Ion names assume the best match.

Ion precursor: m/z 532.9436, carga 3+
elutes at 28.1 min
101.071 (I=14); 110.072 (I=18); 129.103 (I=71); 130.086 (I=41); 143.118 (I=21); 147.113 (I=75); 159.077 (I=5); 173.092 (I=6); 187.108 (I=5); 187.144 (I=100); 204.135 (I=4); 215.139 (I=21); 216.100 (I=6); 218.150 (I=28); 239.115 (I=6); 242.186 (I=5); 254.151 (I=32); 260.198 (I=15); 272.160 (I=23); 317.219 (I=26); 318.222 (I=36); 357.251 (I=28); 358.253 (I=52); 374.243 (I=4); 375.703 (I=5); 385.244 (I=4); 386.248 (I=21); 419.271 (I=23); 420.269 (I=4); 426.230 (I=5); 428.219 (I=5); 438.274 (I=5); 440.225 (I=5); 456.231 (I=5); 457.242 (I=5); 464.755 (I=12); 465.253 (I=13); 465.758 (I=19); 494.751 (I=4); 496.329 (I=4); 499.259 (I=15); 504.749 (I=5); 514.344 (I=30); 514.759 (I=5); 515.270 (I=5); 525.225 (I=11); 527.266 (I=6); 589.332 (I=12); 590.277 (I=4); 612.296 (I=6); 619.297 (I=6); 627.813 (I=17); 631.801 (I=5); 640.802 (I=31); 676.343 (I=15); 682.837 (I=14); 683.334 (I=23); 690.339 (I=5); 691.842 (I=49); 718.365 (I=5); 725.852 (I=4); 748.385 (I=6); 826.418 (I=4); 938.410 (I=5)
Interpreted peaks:
m/z 147.113: y1
m/z 218.150: y2
m/z 317.219: y3
m/z 374.243: y4
m/z 589.332: y6
m/z 718.365: y7
m/z 428.219: y8^2+
m/z 627.813: y11^2+
m/z 691.842: y12^2+
m/z 748.385: y13^2+
m/z 499.259: y13^3+
m/z 215.139: b2
m/z 457.242: b4
m/z 440.225: b7^2+
m/z 504.749: b8^2+
m/z 612.296: b10^2+
m/z 640.802: b11^2+
m/z 690.339: b12^2+
m/z 725.852: b13^2+
m/z 129.103: y1-H2O
m/z 130.086: y1-NH3
m/z 619.297: y11-NH3^2+
m/z 682.837: y12-H2O^2+
m/z 683.334: y12-NH3^2+
m/z 631.801: b11-H2O^2+
m/z 187.144: a2
m/z 527.266: p-NH3^3+
m/z 216.100: internal TN
m/z 101.071: immonium Q
m/z 110.072: immonium H
Rank 1: TLQNREHETNGVAK, probability 99%
Mods: none; Formula: C65H109N23O24; Explained intensity: 59%; Bonds covered: 11 of 13; Protein: Signal transducer and activator of transcription 1-alpha/beta (STAT1, P42224); Species: Homo sapiens; Order not fixed by the main ion series: R5-E6, T9-N10

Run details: The sample was taken from Homo sapiens. Recorded for this sample: material: colorectal tissue, microdissected cells (FFPE); clinical group: adenoma. The digest was prepared with trypsin. Fragmentation by HCD.